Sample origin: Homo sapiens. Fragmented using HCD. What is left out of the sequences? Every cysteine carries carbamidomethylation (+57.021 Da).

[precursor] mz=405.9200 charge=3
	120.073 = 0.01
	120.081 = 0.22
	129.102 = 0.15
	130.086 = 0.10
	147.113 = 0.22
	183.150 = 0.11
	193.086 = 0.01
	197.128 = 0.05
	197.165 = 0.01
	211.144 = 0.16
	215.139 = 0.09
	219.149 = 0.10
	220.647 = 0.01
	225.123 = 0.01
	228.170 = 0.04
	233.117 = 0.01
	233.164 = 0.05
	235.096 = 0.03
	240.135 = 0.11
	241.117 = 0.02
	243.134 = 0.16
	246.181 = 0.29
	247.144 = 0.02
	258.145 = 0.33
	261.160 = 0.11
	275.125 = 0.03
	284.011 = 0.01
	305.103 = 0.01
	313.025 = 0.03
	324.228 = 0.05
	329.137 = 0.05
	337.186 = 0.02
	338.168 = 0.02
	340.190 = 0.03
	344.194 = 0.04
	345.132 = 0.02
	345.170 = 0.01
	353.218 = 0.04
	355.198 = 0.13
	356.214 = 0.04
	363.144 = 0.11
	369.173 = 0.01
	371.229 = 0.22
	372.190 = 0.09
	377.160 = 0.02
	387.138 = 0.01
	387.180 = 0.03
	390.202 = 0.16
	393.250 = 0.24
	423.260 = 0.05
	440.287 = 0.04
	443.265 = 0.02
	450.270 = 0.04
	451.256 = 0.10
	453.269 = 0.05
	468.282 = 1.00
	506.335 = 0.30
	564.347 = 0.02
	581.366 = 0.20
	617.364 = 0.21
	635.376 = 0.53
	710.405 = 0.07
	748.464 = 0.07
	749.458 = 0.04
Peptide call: KEPLIELFVK, 90%
Elemental formula: C59H98N12O15 | Theoretical neutral mass: 1214.7275 Da | Share of listed intensity explained: 86% | Bonds covered: 8 of 9 | Protein: Chloride intracellular channel protein 4 (CLIC4, Q9Y696) | Position in protein: 15-24 | Taxon: Homo sapiens | Residues whose order the peaks leave open: K1-E2
Assignments:
- 468.28: b(4)
- 635.38: y(5)
- 258.15: b(2)
- 506.34: y(4)
- 246.18: y(2)
- 393.25: y(3)
- 147.11: y(1)
- 120.08: imm(F)
- 617.36: y(5)-H2O
- 581.37: b(5)
- 211.14: int(PL)
- 243.13: int(IE)
- 390.20: int(ELF)
- 129.10: y(1)-H2O
- 355.20: b(3)
- 240.14: b(2)-H2O
- 261.16: int(LF)
- 183.15: int(PL-CO)
- 219.15: int(FV-CO)
- 130.09: y(1)-NH3
- 451.26: b(4)-NH3
- 372.19: int(ELF-H2O)
- 215.14: int(IE-CO)
- 710.41: b(6)
- 748.46: y(6)
- 324.23: int(PLI)
- 453.27: int(EPLI)
- 233.16: int(LF-CO)
- 197.13: y(3)^2+
- 440.29: a(4)
- 450.27: b(4)-H2O
- 228.17: y(2)-H2O
- 340.19: int(EPL)
- 241.12: b(2)-NH3
- 338.17: b(3)-NH3
- 337.19: b(3)-H2O
- 247.14: int(FV)
- 225.12: int(IE-H2O)